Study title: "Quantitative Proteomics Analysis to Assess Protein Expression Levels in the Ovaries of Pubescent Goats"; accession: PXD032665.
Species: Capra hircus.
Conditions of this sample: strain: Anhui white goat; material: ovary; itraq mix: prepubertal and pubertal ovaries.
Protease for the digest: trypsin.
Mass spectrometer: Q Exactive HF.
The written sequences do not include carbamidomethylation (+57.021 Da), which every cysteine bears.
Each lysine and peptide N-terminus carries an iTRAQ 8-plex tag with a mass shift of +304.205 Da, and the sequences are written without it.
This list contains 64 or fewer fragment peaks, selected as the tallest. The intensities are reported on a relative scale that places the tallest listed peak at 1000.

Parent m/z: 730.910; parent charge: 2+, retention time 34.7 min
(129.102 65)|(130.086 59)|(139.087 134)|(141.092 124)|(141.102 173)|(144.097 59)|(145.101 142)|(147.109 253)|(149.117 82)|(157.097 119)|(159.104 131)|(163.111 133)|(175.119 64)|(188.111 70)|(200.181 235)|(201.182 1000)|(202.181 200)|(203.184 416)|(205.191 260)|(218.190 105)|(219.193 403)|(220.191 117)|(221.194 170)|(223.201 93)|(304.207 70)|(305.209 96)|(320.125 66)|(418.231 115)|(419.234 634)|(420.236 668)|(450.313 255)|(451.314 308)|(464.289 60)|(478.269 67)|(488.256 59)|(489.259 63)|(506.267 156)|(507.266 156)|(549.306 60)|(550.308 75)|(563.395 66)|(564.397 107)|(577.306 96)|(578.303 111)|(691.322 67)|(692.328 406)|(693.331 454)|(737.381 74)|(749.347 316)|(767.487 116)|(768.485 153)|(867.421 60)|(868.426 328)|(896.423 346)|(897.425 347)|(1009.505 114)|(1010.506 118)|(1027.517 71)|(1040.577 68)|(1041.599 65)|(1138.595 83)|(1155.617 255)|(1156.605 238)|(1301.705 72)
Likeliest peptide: DSADGFLK
Probability correct: 0.99
Alternatives: -
Modifications: only the fixed ones; Formula: C51[13C]14H105N15[15N]2O20; Explained intensity: 23%; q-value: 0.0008; Observed mass: 1459.805 Da
Ion assignments:
305.21,tag ion
420.24,b1
451.31,y1
489.26,b2-H2O
507.27,b2
550.31,a3
564.40,y2
578.30,b3
693.33,b4
768.49,y4
897.43,b6
1010.51,b7